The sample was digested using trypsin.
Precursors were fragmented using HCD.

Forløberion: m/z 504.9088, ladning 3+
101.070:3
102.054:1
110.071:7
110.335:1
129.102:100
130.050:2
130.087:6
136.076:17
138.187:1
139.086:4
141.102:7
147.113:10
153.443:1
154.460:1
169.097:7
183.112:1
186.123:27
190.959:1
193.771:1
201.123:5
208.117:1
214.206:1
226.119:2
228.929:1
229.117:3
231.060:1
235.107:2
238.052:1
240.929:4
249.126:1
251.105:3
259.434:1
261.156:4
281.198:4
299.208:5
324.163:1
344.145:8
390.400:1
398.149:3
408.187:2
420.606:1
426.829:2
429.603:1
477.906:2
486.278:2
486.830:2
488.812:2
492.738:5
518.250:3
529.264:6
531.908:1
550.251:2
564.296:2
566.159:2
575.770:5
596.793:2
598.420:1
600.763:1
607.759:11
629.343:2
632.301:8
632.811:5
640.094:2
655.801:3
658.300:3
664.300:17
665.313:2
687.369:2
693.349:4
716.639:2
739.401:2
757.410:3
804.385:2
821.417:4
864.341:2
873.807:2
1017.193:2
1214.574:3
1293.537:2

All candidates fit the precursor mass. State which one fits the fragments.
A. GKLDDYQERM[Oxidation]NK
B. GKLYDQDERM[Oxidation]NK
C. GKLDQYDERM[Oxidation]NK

GKLDDYQERM[Oxidation]NK, choice A. Counting the matched b and y ions gives 11 for A, 8 for B and 9 for C.

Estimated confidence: confident
Ion assignments:
Imm-Q: 101.070
Imm-E: 102.054
y1-H2O+: 129.102
y1-NH3+: 130.087
Imm-Y: 136.076
b3-H2O++: 141.102
y1+: 147.113
b2-NH3+: 169.097
b2+: 186.123
y2+: 261.156
b3-H2O+: 281.198
b3+: 299.208
internal LDD: 344.145
y3+: 408.187
y7++: 492.738
y8-CH4SO++: 518.250
b5+: 529.264
y8++: 550.251
y4+: 564.296
y9++: 607.759
y10-CH4SO++: 632.301
y10++: 664.300